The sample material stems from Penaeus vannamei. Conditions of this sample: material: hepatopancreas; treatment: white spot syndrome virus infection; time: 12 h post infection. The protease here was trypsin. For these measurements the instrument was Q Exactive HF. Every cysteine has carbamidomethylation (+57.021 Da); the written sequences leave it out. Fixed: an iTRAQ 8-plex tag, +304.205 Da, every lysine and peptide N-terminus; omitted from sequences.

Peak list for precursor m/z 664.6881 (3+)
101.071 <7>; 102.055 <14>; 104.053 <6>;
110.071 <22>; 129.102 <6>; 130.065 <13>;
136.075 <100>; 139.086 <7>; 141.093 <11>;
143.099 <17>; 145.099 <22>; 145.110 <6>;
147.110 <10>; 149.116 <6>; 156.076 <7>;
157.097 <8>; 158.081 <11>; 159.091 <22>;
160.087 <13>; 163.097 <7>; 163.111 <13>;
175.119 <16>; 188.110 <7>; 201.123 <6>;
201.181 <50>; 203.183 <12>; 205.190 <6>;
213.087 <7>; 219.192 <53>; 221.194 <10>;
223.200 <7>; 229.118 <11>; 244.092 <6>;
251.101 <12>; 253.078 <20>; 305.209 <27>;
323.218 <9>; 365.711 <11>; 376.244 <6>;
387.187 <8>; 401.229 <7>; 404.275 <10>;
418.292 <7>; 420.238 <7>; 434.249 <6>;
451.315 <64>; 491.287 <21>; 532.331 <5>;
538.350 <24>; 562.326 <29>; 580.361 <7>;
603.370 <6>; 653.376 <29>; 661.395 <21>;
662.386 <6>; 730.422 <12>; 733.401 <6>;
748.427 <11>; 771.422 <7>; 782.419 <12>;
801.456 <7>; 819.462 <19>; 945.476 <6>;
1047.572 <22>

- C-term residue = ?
  K = lysine.

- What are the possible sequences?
  WAVSALDYEDSK (confidence 0.99)

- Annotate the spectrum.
  imm(E) 102.055, imm(Y) 136.075, imm(W) 159.091, int LD-CO 201.123, int LD 229.118, tag ion 305.209, int SALD 387.187, y1+ 451.315, b1+ 491.287, y2+ 538.350, b2+ 562.326, y3+ 653.376, b3+ 661.395, b4-H2O+ 730.422, b4+ 748.427, y4+ 782.419, b5-H2O+ 801.456, b5+ 819.462, y5+ 945.476, b7+ 1047.572

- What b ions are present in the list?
  b1, b2, b3, b4, b5 and b7.